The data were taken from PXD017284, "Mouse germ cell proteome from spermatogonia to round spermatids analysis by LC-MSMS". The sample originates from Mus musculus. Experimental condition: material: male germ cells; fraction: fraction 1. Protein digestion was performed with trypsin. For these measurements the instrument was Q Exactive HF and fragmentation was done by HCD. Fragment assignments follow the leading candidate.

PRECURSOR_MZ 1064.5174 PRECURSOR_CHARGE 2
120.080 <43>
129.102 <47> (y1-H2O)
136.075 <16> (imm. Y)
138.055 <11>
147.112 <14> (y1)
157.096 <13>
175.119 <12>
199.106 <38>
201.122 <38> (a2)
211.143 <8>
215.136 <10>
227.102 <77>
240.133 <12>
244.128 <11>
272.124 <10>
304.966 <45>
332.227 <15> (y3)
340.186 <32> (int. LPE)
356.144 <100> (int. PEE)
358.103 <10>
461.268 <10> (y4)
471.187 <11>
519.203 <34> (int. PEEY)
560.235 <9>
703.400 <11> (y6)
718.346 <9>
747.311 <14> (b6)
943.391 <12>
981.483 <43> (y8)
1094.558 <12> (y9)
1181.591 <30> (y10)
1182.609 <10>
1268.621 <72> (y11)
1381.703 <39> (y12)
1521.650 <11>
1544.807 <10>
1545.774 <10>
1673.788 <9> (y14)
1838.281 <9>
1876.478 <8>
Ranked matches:
* DLPEEYLSSIYDEIEGKK | very high
PTMs: none
Chemical formula: C95H146N20O35
Monoisotopic mass: 2127.0259 Da
Precursor error: -2.7 ppm
Backbone bonds with an ion: 10 of 17
From protein: Brefeldin A-inhibited guanine nucleotide-exchange protein 2 (Arfgef2, A2A5R2)
Measured neutral mass: 2127.020 Da
Stretches of unproven order: D1-E4, E5-Y6, Y11-D12, E13-I14, G16-K17